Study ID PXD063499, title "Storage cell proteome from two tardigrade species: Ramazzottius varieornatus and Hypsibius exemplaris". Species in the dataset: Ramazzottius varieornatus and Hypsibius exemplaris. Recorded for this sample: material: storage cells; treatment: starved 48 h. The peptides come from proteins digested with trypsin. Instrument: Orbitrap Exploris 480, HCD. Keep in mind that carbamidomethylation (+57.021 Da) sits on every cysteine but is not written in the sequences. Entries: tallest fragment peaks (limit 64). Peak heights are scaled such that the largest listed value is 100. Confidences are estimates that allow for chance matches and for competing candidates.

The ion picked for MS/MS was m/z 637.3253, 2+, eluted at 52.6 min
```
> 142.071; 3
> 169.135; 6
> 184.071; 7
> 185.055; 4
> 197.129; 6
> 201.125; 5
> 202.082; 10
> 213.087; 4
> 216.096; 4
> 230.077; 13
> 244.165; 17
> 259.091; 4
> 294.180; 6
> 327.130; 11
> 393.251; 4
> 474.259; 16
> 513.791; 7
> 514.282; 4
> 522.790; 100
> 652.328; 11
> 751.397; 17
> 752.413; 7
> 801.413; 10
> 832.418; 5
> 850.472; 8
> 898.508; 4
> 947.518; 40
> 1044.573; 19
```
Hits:
1. NDPPVVGSYTPK 99%
PTMs: none
Elemental formula: C57H88N14O19
Monoisotopic mass: 1272.6350 Da
Share of listed intensity explained: 85%
Order not shown by the fragments: N1-D2, G7-T10, P11-K12
Fragment matches: 169.135 (internal-PV-CO), 197.129 (internal-PV), 202.082 (a2), 213.087 (internal-DP), 230.077 (b2), 244.165 (y2), 294.180 (internal-PPV), 327.130 (b3), 393.251 (internal-PPVV), 474.259 (y9^2+), 513.791 (y10-H2O^2+), 514.282 (y10-NH3^2+), 522.790 (y10^2+), 652.328 (y6), 751.397 (y7), 850.472 (y8), 947.518 (y9), 1044.573 (y10)